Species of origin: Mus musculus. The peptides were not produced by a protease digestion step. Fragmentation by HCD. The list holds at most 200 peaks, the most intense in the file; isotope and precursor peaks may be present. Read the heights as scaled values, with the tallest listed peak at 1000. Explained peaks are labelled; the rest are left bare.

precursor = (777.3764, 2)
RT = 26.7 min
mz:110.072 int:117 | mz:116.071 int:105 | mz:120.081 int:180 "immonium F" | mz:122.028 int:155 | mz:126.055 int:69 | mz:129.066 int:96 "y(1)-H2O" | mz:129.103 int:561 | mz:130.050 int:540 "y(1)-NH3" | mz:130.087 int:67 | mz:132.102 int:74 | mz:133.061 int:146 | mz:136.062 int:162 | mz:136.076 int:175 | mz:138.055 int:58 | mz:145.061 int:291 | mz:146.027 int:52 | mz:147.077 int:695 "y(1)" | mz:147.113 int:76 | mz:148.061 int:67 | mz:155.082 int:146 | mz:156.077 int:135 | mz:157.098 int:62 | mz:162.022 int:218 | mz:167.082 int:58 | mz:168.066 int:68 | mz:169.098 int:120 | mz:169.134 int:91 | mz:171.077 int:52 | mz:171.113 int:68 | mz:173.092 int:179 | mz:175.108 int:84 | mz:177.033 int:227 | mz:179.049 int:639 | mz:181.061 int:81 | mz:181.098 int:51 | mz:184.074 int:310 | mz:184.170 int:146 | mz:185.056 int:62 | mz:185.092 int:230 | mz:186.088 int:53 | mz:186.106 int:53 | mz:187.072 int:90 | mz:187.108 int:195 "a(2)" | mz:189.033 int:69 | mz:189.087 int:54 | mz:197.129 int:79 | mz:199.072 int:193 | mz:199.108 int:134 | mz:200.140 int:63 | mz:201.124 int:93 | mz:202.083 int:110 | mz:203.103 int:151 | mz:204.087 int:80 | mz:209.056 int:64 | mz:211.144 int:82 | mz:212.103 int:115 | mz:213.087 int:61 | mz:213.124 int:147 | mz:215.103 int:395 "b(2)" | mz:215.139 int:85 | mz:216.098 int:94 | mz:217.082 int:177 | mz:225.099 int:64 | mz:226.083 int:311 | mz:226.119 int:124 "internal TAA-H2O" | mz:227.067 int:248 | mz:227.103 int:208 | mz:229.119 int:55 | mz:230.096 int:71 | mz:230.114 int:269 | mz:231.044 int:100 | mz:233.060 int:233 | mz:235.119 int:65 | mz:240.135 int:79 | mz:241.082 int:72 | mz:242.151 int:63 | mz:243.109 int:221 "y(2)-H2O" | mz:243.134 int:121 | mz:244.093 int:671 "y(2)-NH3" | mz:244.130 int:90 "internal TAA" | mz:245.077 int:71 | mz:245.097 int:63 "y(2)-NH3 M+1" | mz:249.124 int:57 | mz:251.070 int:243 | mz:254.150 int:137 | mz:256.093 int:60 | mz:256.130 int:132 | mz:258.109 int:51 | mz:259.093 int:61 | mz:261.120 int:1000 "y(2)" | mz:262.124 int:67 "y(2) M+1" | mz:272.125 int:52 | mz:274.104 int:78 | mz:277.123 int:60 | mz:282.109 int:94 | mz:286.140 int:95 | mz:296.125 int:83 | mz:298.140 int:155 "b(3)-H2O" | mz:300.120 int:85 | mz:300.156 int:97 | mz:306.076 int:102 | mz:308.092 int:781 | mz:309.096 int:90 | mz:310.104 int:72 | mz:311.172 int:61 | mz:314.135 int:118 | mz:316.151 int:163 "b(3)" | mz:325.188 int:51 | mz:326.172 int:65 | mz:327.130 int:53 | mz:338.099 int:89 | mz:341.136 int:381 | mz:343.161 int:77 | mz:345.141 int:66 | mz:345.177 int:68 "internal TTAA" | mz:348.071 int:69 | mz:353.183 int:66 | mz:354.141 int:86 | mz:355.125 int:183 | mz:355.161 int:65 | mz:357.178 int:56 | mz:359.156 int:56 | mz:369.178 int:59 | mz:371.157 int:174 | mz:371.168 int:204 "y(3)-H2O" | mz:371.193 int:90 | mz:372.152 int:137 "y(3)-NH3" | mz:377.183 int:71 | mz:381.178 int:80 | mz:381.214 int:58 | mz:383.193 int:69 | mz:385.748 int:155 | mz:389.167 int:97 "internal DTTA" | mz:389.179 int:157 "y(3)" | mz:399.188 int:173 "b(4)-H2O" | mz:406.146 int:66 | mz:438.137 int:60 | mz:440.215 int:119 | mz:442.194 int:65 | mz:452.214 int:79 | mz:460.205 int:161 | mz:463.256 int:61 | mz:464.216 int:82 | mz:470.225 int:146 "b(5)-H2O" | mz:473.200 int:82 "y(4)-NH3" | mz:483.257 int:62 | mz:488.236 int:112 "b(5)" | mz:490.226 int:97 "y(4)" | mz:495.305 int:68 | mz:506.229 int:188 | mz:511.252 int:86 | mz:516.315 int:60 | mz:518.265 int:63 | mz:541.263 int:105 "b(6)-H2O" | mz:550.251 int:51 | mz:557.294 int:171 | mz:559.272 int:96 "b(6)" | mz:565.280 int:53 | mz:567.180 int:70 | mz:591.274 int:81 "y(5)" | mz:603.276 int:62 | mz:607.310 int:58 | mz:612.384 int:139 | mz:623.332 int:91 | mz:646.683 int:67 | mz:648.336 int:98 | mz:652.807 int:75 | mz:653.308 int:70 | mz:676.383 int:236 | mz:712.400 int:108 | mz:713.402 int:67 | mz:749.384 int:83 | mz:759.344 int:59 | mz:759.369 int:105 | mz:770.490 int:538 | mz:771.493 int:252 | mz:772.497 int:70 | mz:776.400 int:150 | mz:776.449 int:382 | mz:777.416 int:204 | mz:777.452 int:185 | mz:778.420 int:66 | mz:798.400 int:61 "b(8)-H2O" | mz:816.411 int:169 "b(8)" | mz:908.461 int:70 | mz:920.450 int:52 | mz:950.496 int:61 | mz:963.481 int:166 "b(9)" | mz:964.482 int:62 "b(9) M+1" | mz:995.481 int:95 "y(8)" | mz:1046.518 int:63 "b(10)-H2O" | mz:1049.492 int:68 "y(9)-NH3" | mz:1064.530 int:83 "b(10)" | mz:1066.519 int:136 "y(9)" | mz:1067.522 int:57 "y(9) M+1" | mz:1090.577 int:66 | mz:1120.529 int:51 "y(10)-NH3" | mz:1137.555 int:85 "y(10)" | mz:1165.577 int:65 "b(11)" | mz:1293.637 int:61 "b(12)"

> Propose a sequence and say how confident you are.
VDTTAAKEFTTQNQ
Confidence: firm
Other possibilities: n/a

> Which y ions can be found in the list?
y1, y2, y3, y4, y5, y8, y9 and y10.

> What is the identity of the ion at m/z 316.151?
At m/z 316.151: b(3), corresponding to the first 3 residues (VDT), charge 1+.

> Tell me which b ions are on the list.
b2, b3, b5, b6, b8, b9, b10, b11 and b12.